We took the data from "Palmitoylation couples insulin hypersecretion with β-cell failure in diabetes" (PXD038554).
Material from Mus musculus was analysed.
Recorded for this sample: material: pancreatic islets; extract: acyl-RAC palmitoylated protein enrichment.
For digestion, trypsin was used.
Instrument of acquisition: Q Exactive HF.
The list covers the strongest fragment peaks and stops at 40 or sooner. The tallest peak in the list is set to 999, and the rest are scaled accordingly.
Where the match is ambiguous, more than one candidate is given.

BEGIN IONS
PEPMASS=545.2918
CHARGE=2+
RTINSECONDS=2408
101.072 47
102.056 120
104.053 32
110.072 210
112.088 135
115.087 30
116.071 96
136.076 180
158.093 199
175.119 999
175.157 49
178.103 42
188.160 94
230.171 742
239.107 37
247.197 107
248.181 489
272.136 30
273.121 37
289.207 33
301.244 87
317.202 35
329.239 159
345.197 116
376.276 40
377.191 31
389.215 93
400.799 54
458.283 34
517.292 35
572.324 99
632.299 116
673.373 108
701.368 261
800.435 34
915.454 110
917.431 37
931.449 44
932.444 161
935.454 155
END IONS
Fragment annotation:
mz,ion
175.119,y1+ +R
389.215,y3+ +VD
632.299,y5+ +NE
329.239,b1+ +[TMT6plex]-V
458.283,b2+ +E
572.324,b3+ +N
701.368,b4+ +E
800.435,b5+ +V
915.454,b6+ +D
158.093,y1-NH3+
272.136,y2-H2O+
273.121,y2-NH3+
301.244,a1+
673.373,a4+
102.056,immonium E
112.088,immonium R-NH3
230.171,cleaved tag
Rank 1: [TMT6plex]-VENEVDR
Match probability: 95%
Modified residues: a TMT 6/10/11-plex tag on the N-terminus
Chemical formula: C42[13C]4H77N12[15N]O17
Calculated monoisotopic mass: 1088.5665 Da
Precursor mass error: +2.3 ppm
Bond coverage: 6 of 6
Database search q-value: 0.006
From protein: Tetraspanin-3 (Tspan3, Q9QY33)
Organism: Mus musculus